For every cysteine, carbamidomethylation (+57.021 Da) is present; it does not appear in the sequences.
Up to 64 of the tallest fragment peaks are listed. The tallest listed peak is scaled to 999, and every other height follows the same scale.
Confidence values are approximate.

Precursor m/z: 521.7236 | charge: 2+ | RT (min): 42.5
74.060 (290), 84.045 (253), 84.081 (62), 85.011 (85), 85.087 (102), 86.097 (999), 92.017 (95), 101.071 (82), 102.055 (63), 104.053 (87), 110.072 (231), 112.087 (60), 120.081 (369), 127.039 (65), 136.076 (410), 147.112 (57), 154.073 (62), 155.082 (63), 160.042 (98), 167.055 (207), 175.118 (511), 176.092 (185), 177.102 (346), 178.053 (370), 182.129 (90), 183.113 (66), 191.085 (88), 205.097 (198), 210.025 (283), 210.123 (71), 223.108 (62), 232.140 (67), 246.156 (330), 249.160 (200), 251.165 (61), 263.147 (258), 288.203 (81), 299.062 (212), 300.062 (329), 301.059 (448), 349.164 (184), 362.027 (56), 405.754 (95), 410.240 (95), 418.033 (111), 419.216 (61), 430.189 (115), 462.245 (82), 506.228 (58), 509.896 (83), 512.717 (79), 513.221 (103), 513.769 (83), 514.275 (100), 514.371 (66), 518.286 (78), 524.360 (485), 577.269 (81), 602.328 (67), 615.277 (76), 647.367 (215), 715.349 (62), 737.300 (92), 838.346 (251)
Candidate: GFTCDWTR 98%
Mods: only the fixed ones
Calculated monoisotopic mass: 1041.4338 Da
Precursor error: -1.1 ppm
Bonds covered: 5 of 7
Protein: Negative aliphatic amidase regulator (amiC, P74390)
Location: 427-434
Protein's organism: Synechocystis sp.
Annotation:
m/z 74.060: Imm-T
m/z 112.087: Imm-R-NH3
m/z 120.081: Imm-F
m/z 175.118: y1
m/z 177.102: a2
m/z 205.097: b2
m/z 462.245: y3
m/z 512.717: prec-H2O++
m/z 577.269: y4
m/z 737.300: y5
m/z 838.346: y6

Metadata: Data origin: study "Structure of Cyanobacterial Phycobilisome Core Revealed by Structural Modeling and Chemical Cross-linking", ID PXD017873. The material is from Synechocystis sp. PCC 6803 substr. GT-S. The study aims to model the structure of the cyanobacterial phycobilisome core and its coupling to the photosystems. Isolated phycobilisome core preparations were cross-linked with an isotope-coded cross-linker, and the cross-links were identified by mass spectrometry. The cross-link restraints were combined with homology modeling. Sample details: treatment: BS3 chemical cross-linking. The protease used was trypsin. The mass spectrometer used for acquisition was Q Exactive HF.